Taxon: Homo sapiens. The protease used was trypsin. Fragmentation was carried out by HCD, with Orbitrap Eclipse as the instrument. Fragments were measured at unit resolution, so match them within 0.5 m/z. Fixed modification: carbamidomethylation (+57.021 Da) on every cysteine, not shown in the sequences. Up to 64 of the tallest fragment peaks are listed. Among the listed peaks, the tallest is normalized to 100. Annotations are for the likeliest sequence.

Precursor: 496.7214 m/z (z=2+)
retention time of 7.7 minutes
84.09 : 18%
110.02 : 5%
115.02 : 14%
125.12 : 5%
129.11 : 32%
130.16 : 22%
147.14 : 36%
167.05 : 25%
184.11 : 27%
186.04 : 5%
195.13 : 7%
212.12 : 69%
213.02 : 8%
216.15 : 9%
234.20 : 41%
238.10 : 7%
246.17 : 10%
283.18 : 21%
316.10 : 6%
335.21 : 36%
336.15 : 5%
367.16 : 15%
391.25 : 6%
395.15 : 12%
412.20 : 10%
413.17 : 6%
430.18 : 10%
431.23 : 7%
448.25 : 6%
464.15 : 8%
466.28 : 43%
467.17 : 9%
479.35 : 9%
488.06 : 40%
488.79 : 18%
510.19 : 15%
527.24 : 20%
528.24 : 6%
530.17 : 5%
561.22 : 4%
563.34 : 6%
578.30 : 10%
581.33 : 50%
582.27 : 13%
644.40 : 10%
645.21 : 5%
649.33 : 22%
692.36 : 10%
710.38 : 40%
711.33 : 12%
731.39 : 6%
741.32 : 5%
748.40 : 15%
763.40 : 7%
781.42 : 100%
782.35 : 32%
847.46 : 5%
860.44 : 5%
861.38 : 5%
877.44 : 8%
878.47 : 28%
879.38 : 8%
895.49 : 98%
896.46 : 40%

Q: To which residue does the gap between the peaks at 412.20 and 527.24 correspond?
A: A gap of 115.04 fits aspartate (D), residue mass 115.03.

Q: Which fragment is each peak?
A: y7 781.42 | y8 895.49 | b2 212.12 | y5 581.33 | y4 466.28 | y2 234.20 | y8 iso1 896.46 | prec-H2O++ 488.06 | y6 710.38 | y3 335.21 | y1 147.14 | y7 iso1 782.35 | y1-H2O 129.11 | y8-NH3 878.47 | a2 184.11 | b3 283.18 | b5 527.24 | b5-NH3 510.19 | y5 iso1 582.27 | y6 iso1 711.33 | b4-NH3 395.15 | b4 412.20 | y6-H2O 692.36 | y2-H2O 216.15 | y4 iso1 467.17 | y8-H2O 877.44 | y8-NH3 iso1 879.38 | y7-H2O 763.40 | b2-NH3 195.13 | y5-H2O 563.34 | y7++ 391.25 | b5 iso1 528.24 | a7 731.39 | b7-H2O 741.32

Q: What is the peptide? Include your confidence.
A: PNAEDMTSK [high]

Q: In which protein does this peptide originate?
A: Protein arginine N-methyltransferase 1 (PRMT1, Q99873), residues 42 to 50.

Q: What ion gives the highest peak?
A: Ion: y7. m/z: 781.42. Corresponds to the last 7 residues (AEDMTSK), charge 1+.

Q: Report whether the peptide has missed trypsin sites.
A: None were missed.

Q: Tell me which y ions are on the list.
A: y1, y2, y3, y4, y5, y6, y7 and y8.